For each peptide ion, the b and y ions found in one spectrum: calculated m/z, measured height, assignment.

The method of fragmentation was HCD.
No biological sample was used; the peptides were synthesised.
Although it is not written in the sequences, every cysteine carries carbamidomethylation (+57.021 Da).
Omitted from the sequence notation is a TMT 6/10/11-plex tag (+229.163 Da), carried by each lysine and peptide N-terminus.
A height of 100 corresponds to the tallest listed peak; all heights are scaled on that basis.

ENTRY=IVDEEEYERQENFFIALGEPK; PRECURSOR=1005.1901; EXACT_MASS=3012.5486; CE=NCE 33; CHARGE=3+
(343.254) 25 (b1+)
(376.276) 6 (y1+)
(442.323) 12 (b2+)
(473.328) 100 (y2+)
(557.350) 31 (b3+)
(659.393) 31 (y4+)
(772.477) 12 (y5+)
(825.396) 6 (b11++)
(843.514) 19 (y6+)
(889.494) 6 (y13++)
(944.477) 6 (b6+)
(955.952) 12 (b13++)
(1029.486) 12 (b14++)
(1086.028) 12 (b15++)
(1121.547) 12 (b16++)
(1178.089) 6 (b17++)
(1229.110) 6 (y18++)
(1271.121) 12 (b19++)
$$$$

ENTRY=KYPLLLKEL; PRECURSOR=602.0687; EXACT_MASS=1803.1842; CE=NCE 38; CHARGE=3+
(132.102) 2 (y1+)
(294.218) 40 (b1++)
(375.749) 86 (b2++)
(422.789) 1 (y5++)
(424.276) 17 (b3++)
(480.818) 100 (b4++)
(527.857) 5 (y7++)
(537.360) 72 (b5++)
(587.428) 21 (b1+)
(593.902) 36 (b6++)
(609.389) 2 (y8++)
(618.402) 46 (y3+)
(731.486) 45 (y4+)
(750.491) 12 (b2+)
(772.531) 2 (b7++)
(844.570) 32 (y5+)
(957.655) 9 (y6+)
(960.628) 6 (b4+)
(1054.707) 31 (y7+)
(1073.712) 6 (b5+)
(1186.796) 4 (b6+)
(1217.771) 9 (y8+)
$$$$

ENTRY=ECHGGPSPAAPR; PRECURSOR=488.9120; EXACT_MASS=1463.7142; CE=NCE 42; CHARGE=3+
(175.119) 33 (y1+)
(256.153) 28 (y5++)
(272.172) 23 (y2+)
(328.655) 70 (b3++)
(343.209) 16 (y3+)
(357.166) 76 (b4++)
(359.213) 41 (b1+)
(385.676) 57 (b5++)
(414.246) 28 (y4+)
(511.299) 100 (y5+)
(519.243) 87 (b2+)
(598.331) 35 (y6+)
(656.302) 15 (b3+)
(695.383) 34 (y7+)
(713.324) 15 (b4+)
(752.405) 31 (y8+)
(770.345) 20 (b5+)
(809.426) 30 (y9+)
$$$$

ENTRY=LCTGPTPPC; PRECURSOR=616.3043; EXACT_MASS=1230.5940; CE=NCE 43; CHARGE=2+
(179.048) 33 (y1+)
(276.101) 100 (y2+)
(343.254) 21 (b1+)
(373.154) 59 (y3+)
(503.285) 23 (b2+)
(571.254) 2 (y5+)
(604.333) 16 (b3+)
(661.354) 43 (b4+)
(758.407) 6 (b5+)
(859.455) 8 (b6+)
$$$$

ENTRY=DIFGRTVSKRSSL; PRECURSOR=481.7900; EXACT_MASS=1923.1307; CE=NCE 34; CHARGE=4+
(132.102) 18 (y1+)
(219.134) 9 (y2+)
(345.197) 91 (b1+)
(409.740) 36 (b5++)
(458.281) 82 (b2+)
(488.298) 27 (b9+++)
(489.626) 45 (y11+++)
(503.316) 27 (y7++)
(527.321) 100 (y12+++)
(553.314) 9 (b8++)
(553.840) 45 (y8++)
(605.350) 9 (b3+)
$$$$

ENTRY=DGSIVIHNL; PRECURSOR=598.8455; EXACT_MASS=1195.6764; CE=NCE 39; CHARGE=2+
(132.102) 2 (y1+)
(246.145) 5 (y2+)
(345.197) 37 (b1+)
(383.204) 13 (y3+)
(402.219) 1 (b2+)
(476.277) 5 (b7++)
(489.251) 25 (b3+)
(533.298) 5 (b8++)
(602.335) 70 (b4+)
(701.403) 100 (b5+)
(814.487) 40 (b6+)
(852.494) 28 (y8+)
$$$$

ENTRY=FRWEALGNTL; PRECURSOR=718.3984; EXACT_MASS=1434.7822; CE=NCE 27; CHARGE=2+
(132.102) 2 (y1+)
(233.150) 21 (y2+)
(347.193) 3 (y3+)
(377.239) 3 (b1+)
(404.214) 2 (y4+)
(460.253) 8 (b5++)
(516.795) 16 (b6++)
(517.298) 12 (y5+)
(533.340) 4 (b2+)
(545.306) 9 (b7++)
(588.335) 9 (y6+)
(602.327) 45 (b8++)
(652.851) 100 (b9++)
(848.462) 7 (b4+)
(919.499) 6 (b5+)
(1032.583) 9 (b6+)
(1089.604) 6 (b7+)
$$$$